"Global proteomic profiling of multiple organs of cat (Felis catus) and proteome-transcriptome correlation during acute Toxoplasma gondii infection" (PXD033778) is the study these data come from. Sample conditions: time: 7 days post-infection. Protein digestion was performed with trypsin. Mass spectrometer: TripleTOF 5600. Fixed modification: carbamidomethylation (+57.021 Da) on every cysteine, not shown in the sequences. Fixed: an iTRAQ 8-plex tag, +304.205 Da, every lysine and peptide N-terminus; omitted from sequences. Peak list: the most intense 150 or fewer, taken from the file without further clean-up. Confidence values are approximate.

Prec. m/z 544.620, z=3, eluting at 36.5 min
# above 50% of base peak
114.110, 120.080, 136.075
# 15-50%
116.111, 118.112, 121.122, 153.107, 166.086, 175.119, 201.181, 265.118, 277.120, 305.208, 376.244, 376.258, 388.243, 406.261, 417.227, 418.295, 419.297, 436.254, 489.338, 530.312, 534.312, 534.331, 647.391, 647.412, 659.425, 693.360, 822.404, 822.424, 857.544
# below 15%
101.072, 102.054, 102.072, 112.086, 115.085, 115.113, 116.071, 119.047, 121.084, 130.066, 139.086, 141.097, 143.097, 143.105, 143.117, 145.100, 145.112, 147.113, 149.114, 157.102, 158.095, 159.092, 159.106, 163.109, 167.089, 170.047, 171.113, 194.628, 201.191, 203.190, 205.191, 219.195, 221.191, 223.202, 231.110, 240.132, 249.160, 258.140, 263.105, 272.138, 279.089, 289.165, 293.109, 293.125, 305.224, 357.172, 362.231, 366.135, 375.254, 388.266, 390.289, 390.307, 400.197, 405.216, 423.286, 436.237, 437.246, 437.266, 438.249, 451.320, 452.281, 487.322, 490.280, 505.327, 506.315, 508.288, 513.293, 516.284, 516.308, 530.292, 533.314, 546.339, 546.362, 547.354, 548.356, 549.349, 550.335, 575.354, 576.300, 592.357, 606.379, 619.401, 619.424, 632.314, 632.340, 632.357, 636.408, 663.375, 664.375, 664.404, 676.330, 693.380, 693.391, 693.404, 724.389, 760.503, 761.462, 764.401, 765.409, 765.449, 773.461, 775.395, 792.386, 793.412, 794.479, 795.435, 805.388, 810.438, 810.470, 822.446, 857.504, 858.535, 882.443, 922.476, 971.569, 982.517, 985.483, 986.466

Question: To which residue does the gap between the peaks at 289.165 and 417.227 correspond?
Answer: Here the gap is 128.062, a match for glutamine (Q) with its residue mass of 128.059.

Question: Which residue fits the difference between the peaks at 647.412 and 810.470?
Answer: A difference of 163.058 is observed; it matches tyrosine (Y), residue mass 163.063.

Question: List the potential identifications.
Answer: TQLYEYLQNR, firm

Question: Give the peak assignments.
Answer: immonium Q = 101.072 | immonium E = 102.054 | tag reporter = 114.110 | tag reporter = 115.113 | tag reporter = 116.111 | tag reporter = 118.112 | tag reporter = 121.122 | immonium Y = 136.075 | y1-NH3+ = 158.095 | y1+ = 175.119 | y2-NH3+ = 272.138 | y2+ = 289.165 | y3-NH3+ = 400.197 | QLY internal = 405.216 | b1+ = 406.261 | y3+ = 417.227 | a2+ = 506.315 | b2-H2O+ = 516.308 | y4+ = 530.312 | b2+ = 534.312 | a3+ = 619.401 | b3+ = 647.412 | y5+ = 693.360 | y6-NH3+ = 805.388 | b4+ = 810.470 | y6+ = 822.404 | b5-NH3+ = 922.476 | y7+ = 985.483

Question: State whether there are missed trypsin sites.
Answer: No.

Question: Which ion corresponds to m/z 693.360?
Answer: The identity of the m/z 693.360 peak is y5+: the last 5 residues (YLQNR), charge 1+.

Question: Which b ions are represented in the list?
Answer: b1, b2, b3 and b4.